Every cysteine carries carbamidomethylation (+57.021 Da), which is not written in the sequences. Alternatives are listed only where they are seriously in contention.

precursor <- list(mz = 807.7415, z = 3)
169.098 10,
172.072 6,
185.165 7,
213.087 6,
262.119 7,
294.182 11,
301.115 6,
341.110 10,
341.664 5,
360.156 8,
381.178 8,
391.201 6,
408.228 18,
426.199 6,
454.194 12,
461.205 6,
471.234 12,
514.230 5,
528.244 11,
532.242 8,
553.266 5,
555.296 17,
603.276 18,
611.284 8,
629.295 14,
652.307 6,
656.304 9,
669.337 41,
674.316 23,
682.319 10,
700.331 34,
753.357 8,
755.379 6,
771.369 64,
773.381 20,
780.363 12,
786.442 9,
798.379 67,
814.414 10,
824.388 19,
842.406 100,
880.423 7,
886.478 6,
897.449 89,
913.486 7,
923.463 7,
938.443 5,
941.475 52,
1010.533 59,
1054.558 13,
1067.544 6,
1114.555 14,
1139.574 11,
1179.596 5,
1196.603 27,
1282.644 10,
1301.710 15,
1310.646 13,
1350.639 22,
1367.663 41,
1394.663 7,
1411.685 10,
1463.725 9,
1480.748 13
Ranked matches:
1. PAPDFTAAAVLGNGEIVENFNFK (prob. 99%)
Modified residues: none | Formula: C111H165N27O34 | Matched intensity: 84% | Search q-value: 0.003 | Stretches of unproven order: P1-A2, P3-D4, F22-K23
Annotation:
| m/z | ion |
|---|---|
| 294.182 | y2 |
| 408.228 | y3 |
| 555.296 | y4 |
| 669.337 | y5 |
| 798.379 | y6 |
| 897.449 | y7 |
| 1010.533 | y8 |
| 1139.574 | y9 |
| 1196.603 | y10 |
| 1310.646 | y11 |
| 1367.663 | y12 |
| 1480.748 | y13 |
| 169.098 | b2 |
| 381.178 | b4 |
| 528.244 | b5 |
| 629.295 | b6 |
| 700.331 | b7 |
| 771.369 | b8 |
| 842.406 | b9 |
| 941.475 | b10 |
| 1054.558 | b11 |
| 1282.644 | b14 |
| 1411.685 | b15 |
| 391.201 | y3-NH3 |
| 652.307 | y5-NH3 |
| 780.363 | y6-H2O |
| 880.423 | y7-NH3 |
| 1350.639 | y12-NH3 |
| 1463.725 | y13-NH3 |
| 611.284 | b6-H2O |
| 682.319 | b7-H2O |
| 753.357 | b8-H2O |
| 824.388 | b9-H2O |
| 923.463 | b10-H2O |
| 1394.663 | b15-NH3 |
| 814.414 | a9 |
| 913.486 | a10 |
| 172.072 | int. GN |
| 213.087 | int. PD |
| 262.119 | int. NF |
| 301.115 | int. NGE |
| 360.156 | int. PDF |
| 461.205 | int. PDFT |
| 532.242 | int. PDFTA |
| 603.276 | int. PDFTAA |

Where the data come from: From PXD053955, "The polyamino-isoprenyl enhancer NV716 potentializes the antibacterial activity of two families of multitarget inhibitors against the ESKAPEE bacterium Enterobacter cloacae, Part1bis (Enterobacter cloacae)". Sample source (organism): Enterobacter cloacae. Sample details: strain: ATCC 23355; material: cell lysate; extract: streptavidin enrichment of click-labelled proteins. The digest was prepared with trypsin. Instrument | Q Exactive Plus. Peaks come from MaxQuant's processed lists, in which most multiply charged fragments are given as 1+.